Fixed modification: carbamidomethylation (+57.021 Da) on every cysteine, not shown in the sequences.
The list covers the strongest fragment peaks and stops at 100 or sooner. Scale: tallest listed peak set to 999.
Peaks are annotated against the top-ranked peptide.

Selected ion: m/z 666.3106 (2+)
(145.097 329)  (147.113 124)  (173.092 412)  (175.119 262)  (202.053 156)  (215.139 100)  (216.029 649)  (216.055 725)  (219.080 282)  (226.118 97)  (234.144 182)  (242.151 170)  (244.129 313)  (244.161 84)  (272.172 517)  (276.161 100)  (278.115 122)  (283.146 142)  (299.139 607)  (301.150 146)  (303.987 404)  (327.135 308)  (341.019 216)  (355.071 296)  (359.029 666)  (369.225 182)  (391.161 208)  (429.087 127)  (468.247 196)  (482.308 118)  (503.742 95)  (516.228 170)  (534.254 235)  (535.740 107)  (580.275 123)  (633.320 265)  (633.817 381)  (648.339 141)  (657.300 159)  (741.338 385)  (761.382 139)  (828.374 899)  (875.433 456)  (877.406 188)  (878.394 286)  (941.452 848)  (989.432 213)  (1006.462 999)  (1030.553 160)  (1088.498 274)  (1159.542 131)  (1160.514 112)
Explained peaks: y_1 (147.113), y_2 (234.144), y_4 (468.247), y_7 (741.338), y_8 (828.374), y_9 (941.452), y_10 (1088.498), y_11 (1159.542), y_11++ (580.275), b_2 (173.092), b_3 (244.129), b_4 (391.161), y_10-H2O++ (535.740), b_3-H2O (226.118), a_2 (145.097), p-H2O++ (657.300)
First choice: TAAM[+15.9949]LSSADSFSK (0.99)
Modifications: oxidation on M4 | Formula: C55H90N14O22S | Monoisotopic mass: 1330.6075 Da | Share of listed intensity explained: 32% | Bonds covered: 8 of 12 | Measured neutral mass: 1330.607 Da | Order taken from the database: T1-A2, S7-D9, S10-F11
Likely co-fragmented peptide: YYMNQVEETR (2+, m/z 666.80): y_1 (175.119), b_2 (327.135), y_4 (534.254), y_5 (633.320), y_6 (761.382), y_8 (1006.462)

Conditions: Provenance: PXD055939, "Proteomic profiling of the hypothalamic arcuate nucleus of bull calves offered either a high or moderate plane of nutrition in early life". The biological material was derived from Bos taurus. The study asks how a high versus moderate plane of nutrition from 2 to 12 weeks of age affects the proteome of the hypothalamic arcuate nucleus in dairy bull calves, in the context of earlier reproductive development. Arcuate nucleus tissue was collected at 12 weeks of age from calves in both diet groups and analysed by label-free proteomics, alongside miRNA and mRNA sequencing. Sample conditions: material: hypothalamic arcuate nucleus. Digest: trypsin. Run on Q Exactive HF, fragmented with HCD.